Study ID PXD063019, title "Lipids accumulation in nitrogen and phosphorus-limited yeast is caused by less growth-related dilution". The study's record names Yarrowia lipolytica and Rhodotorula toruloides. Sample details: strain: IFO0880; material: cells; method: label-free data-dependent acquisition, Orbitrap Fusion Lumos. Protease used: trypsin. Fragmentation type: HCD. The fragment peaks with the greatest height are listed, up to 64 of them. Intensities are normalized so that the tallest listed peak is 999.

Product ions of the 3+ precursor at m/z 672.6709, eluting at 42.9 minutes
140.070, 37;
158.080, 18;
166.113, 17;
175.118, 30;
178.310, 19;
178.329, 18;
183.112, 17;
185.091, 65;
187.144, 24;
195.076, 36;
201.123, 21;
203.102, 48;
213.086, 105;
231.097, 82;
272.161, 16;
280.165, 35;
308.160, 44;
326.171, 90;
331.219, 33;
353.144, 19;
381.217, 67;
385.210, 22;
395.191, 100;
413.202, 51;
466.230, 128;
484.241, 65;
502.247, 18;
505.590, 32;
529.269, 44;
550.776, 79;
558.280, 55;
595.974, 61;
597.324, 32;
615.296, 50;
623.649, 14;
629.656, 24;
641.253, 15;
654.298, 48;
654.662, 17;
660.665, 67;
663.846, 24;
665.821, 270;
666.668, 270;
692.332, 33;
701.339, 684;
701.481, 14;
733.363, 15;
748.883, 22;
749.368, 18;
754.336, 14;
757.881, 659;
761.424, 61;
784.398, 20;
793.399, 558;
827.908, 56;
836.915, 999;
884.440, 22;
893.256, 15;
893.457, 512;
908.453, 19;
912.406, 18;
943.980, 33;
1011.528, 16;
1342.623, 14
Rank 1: ETLSALATEHSDLSTERR
Conf.: confident
Molecular formula: C82H138N26O33
Mass error: -0.5 ppm
Share of listed intensity explained: 84%
Bond coverage: 12 of 17
Neutral mass: 2014.991 Da
Order not fixed by the main ion series: H10-D12, L13-E16
Fragment matches: 166.113 is y2++, 175.118 is y1+, 183.112 is LS-H2O internal, 201.123 is LS internal, 203.102 is a2+, 213.086 is b2-H2O+, 231.097 is b2+, 272.161 is LSA internal, 326.171 is b3-H2O+, 331.219 is y2+, 381.217 is y6++, 413.202 is b4-H2O+, 484.241 is b5-H2O+, 502.247 is b5+, 550.776 is y9++, 558.280 is y15+++, 595.974 is y16+++, 597.324 is b6-H2O+, 615.296 is y10++, 629.656 is y17+++, 665.821 is y11++, 666.668 is precursor-H2O+++, 692.332 is y12-H2O++, 701.339 is y12++, 749.368 is y13-NH3++, 757.881 is y13++, 761.424 is y6+, 784.398 is y14-H2O++, 793.399 is y14++, 827.908 is y15-H2O++, 836.915 is y15++, 893.457 is y16++, 943.980 is y17++